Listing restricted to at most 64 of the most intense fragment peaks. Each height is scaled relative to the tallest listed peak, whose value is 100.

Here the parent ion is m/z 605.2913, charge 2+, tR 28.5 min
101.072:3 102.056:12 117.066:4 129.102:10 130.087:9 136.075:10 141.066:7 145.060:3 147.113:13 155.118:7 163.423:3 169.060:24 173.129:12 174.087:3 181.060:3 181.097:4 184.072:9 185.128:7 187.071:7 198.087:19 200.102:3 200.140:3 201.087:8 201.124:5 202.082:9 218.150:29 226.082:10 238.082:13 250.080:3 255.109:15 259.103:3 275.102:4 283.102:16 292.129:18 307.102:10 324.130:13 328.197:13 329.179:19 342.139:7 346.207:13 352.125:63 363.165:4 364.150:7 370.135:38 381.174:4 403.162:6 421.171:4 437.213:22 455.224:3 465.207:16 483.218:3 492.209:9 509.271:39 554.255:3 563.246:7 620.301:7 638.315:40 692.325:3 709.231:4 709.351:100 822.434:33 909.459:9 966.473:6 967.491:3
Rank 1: EGGGSLAEYQAK, 99%
Mods: none
Chemical formula: C51H80N14O20
Mass error: +0.6 ppm
Bonds covered: 9 of 11
Residues the ladder does not order: E1-G2
Fragment matches:
* 101.072 = immonium Q
* 102.056 = a_1
* 117.066 = int GS-CO
* 129.102 = y_1-H2O
* 130.087 = y_1-NH3
* 136.075 = immonium Y
* 145.060 = int GS
* 147.113 = y_1
* 169.060 = b_2-H2O
* 184.072 = int GGS-H2O
* 185.128 = int LA
* 187.071 = b_2
* 200.102 = int QA
* 200.140 = y_2-H2O
* 201.087 = int AE
* 201.124 = y_2-NH3
* 202.082 = int GGS
* 218.150 = y_2
* 226.082 = b_3-H2O
* 259.103 = int GGGS
* 283.102 = b_4-H2O
* 292.129 = int YQ
* 328.197 = y_3-H2O
* 329.179 = y_3-NH3
* 346.207 = y_3
* 363.165 = int YQA
* 364.150 = int AEY
* 370.135 = b_5-H2O
* 403.162 = int EYQ-H2O
* 421.171 = int EYQ
* 483.218 = b_6-H2O
* 492.209 = int AEYQ
* 509.271 = y_4
* 554.255 = b_7-H2O
* 620.301 = y_5-H2O
* 638.315 = y_5
* 692.325 = y_6-NH3
* 709.351 = y_6
* 822.434 = y_7
* 909.459 = y_8

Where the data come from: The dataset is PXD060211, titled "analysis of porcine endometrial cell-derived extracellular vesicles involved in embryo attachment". Sample source (organism): Sus scrofa domesticus. The study asks how hormone treatment of primary porcine endometrial cells changes the protein cargo of their secreted extracellular vesicles and their effect on embryo attachment. Vesicles from untreated cells and from cells treated with diestrus-like estradiol plus progesterone were compared by proteomics, with three biological replicates per group. Sample conditions: strain: primary endometrial cells; material: extracellular vesicles from cell culture medium; medium: DMEM without fetal bovine serum. The proteins had been digested by trypsin. The measurements were made on Q Exactive.